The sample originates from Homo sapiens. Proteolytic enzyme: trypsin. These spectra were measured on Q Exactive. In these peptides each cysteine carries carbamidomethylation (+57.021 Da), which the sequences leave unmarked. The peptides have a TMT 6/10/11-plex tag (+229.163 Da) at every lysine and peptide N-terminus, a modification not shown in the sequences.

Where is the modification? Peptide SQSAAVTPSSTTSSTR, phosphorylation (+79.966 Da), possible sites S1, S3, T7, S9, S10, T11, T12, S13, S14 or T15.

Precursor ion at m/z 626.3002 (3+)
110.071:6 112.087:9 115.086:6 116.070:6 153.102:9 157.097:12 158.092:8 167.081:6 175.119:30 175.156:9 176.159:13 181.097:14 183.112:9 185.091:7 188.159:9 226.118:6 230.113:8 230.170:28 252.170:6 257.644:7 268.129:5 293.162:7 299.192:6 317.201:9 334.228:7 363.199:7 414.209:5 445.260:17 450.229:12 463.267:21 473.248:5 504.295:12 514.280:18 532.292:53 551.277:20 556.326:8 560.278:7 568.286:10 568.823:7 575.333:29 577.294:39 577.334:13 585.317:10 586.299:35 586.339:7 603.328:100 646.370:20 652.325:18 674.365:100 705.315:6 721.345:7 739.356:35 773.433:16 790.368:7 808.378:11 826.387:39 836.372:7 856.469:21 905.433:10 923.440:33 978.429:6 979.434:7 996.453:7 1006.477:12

A modification at T7 accounts for y8 at 826.387 and y9 at 923.440, whereas one at S9 does not. What is seen for y7 at 739.356, y8 at 826.387 and y9 at 923.440 fits T7 and does not fit S10. A fit to b3 at 532.292, b4 at 603.328 and b5 at 674.365 is obtained with T7 and not with S3. It is on T7, making the peptide SQSAAVT(ph)PSSTTSSTR.

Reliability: very strong
Ions assigned: b5 = 674.365 | b4 = 603.328 | b3 = 532.292 | y8 = 826.387 | b4-NH3 = 586.299 | y7 = 739.356 | y9 = 923.440 | y1 = 175.119 | a4 = 575.333 | cleaved tag = 230.170 | b7-H3PO4 = 856.469 | a5 = 646.370 | y5 = 551.277 | b3-H2O = 514.280 | y6 = 652.325 | b2 = 445.260 | b6 = 773.433 | y10-H3PO4 = 1006.477 | a3 = 504.295 | internal-PS-CO = 157.097 | y4 = 450.229 | y8-H2O = 808.378 | b4-H2O = 585.317 | y9-H2O = 905.433 | b1 = 317.201 | imm R-NH3 = 112.087 | internal-SAA = 230.113 | y1-NH3 = 158.092 | y7-H2O = 721.345 | y3 = 363.199 | internal-PS = 185.091 | internal-PS-H2O = 167.081